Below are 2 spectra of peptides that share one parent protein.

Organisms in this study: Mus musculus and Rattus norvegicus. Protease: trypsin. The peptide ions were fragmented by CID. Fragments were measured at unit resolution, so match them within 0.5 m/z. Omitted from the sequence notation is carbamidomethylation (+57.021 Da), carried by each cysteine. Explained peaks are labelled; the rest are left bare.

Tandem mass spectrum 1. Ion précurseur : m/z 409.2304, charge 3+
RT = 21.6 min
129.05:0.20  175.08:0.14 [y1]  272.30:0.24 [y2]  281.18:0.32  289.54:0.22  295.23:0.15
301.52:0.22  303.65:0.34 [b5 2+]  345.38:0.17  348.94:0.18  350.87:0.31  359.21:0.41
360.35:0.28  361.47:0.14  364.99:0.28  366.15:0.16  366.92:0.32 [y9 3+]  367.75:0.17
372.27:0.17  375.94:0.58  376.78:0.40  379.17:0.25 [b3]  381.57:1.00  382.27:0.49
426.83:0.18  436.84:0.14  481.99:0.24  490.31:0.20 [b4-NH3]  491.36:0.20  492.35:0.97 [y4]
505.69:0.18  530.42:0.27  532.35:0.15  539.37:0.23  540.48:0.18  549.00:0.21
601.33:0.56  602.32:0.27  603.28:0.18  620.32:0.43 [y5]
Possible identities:
* KIHQVQGYPR, 0.99

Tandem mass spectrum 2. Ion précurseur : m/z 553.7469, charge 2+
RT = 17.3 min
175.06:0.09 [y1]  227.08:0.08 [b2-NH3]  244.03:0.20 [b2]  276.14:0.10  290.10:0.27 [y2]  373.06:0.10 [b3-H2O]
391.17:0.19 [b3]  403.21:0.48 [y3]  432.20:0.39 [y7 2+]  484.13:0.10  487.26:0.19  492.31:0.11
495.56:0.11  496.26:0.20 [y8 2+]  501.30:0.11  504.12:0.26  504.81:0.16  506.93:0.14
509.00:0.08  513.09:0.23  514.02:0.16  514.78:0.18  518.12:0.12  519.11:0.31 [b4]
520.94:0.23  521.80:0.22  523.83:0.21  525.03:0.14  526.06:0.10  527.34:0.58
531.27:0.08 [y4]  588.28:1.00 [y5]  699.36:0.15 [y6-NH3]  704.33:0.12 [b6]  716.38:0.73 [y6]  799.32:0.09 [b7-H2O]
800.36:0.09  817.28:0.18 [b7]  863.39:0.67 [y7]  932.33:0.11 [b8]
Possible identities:
* DQM(ox)QGQLDR, 0.99

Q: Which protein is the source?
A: Pleckstrin homology domain containing, family A member 5 (Plekha5, E9Q6H8, Mus musculus).

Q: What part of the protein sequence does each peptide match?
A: DQMQGQLDR (837-845), KIHQVQGYPR (952-961).

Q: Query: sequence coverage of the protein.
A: The sequence coverage is 19 of 1269 residues, equal to 1%.